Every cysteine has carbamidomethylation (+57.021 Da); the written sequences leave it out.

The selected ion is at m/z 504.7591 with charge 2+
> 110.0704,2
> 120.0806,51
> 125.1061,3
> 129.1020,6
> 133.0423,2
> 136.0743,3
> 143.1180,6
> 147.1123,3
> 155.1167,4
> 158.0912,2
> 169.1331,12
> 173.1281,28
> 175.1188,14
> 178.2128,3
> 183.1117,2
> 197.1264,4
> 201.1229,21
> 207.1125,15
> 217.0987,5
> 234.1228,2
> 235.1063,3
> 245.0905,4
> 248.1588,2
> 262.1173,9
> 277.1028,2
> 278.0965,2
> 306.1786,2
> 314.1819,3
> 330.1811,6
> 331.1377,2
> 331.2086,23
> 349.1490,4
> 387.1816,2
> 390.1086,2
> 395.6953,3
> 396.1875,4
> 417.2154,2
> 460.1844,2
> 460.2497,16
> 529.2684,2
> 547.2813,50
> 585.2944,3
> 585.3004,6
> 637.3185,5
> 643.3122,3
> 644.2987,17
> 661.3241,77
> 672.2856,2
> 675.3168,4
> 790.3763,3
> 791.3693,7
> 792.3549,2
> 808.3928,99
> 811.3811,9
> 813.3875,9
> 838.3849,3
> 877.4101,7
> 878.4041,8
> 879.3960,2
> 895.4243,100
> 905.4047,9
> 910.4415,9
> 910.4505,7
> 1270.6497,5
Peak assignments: 175.1188 is y1 +R, 331.2086 is y3 +GV, 460.2497 is y4 +E, 547.2813 is y5 +S, 661.3241 is y6 +N, 808.3928 is y7 +F, 895.4243 is y8 +S, 201.1229 is b2 +LS, 158.0912 is y1-NH3, 314.1819 is y3-NH3, 529.2684 is y5-H2O, 643.3122 is y6-H2O, 644.2987 is y6-NH3, 790.3763 is y7-H2O, 791.3693 is y7-NH3, 395.6953 is y7-H2O^2, 396.1875 is y7-NH3^2, 877.4101 is y8-H2O, 878.4041 is y8-NH3, 183.1117 is b2-H2O, 330.1811 is b3-H2O, 173.1281 is a2, 207.1125 is SF-CO internal, 217.0987 is SF-H2O internal, 234.1228 is FN-CO internal, 235.1063 is SF internal, 262.1173 is FN internal, 331.1377 is SFN-H2O internal, 349.1490 is SFN internal, 120.0806 is immonium F
Top hit: LSFNSEGVR
Probability: 99%
Molecular formula: C43H69N13O15
Matched intensity: 80%
Cleavages seen: 7 of 8
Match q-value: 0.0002
Measured neutral mass: 1007.504 Da
Residues whose order the peaks leave open: G7-V8

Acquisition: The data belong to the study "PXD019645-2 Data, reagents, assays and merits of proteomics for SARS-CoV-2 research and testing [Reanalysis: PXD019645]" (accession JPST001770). Peptides were generated by digestion with trypsin. Note that the instrument was Orbitrap Fusion Lumos.